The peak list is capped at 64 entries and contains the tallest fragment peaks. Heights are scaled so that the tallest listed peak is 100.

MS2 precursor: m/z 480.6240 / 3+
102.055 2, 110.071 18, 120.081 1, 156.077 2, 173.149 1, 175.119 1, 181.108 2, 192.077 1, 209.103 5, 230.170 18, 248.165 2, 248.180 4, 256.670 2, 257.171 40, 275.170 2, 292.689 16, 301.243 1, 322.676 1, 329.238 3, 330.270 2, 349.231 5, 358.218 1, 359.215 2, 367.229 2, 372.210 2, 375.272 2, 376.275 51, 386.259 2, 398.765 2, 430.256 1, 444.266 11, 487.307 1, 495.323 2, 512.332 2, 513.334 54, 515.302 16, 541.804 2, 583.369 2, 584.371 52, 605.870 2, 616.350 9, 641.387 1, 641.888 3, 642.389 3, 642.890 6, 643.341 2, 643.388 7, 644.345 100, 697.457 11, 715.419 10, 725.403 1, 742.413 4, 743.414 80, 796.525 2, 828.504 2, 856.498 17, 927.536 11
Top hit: [TMT6plex]-VDAEVIAHK[TMT6plex]
How sure: firm
Close rivals: n/a
Chemical formula: C59[13C]8H112N14[15N]2O18
Precursor mass error: -3.3 ppm
Matched intensity: 89%
Bonds covered: 8 of 8
Protein: Band 7 domain-containing protein (CTHT_0019930, G0S372)
Location: 376-384
Measured neutral mass: 1438.850 Da
Residues the ladder does not order: none
Assigned peaks:
102.055 2 <E immonium>, 110.071 18 <H immonium>, 120.081 1 <?>, 156.077 2 <?>, 173.149 1 <?>, 175.119 1 <?>, 181.108 2 <int. AH-CO>, 192.077 1 <?>, 209.103 5 <int. AH>, 230.170 18 <cleaved tag>, 248.165 2 <?>, 248.180 4 <?>, 256.670 2 <?>, 257.171 40 <y2++>, 275.170 2 <?>, 292.689 16 <y3++>, 301.243 1 <a1>, 322.676 1 <?>, 329.238 3 <b1>, 330.270 2 <?>, 349.231 5 <y4++>, 358.218 1 <?>, 359.215 2 <?>, 367.229 2 <?>, 372.210 2 <?>, 375.272 2 <?>, 376.275 51 <y1>, 386.259 2 <?>, 398.765 2 <y5++>, 430.256 1 <?>, 444.266 11 <b2>, 487.307 1 <a3>, 495.323 2 <y2-H2O>, 512.332 2 <?>, 513.334 54 <y2>, 515.302 16 <b3>, 541.804 2 <?>, 583.369 2 <?>, 584.371 52 <y3>, 605.870 2 <?>, 616.350 9 <a4>, 641.387 1 <?>, 641.888 3 <?>, 642.389 3 <?>, 642.890 6 <?>, 643.341 2 <?>, 643.388 7 <?>, 644.345 100 <b4>, 697.457 11 <y4>, 715.419 10 <a5>, 725.403 1 <b5-H2O>, 742.413 4 <?>, 743.414 80 <b5>, 796.525 2 <y5>, 828.504 2 <a6>, 856.498 17 <b6>, 927.536 11 <b7>

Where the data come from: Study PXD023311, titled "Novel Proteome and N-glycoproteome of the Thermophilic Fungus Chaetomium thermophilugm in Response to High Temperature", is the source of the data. Organism of origin: Thermochaetoides thermophila. Sample conditions: strain: CGMCC 3.17990; material: mycelium; medium: CCM medium; time: 3 days growth; temperature: 30, 50 and 55 °C mixed in one TMT set; fraction: 15. The digesting enzyme was trypsin. Instrument: Q Exactive Plus, HCD.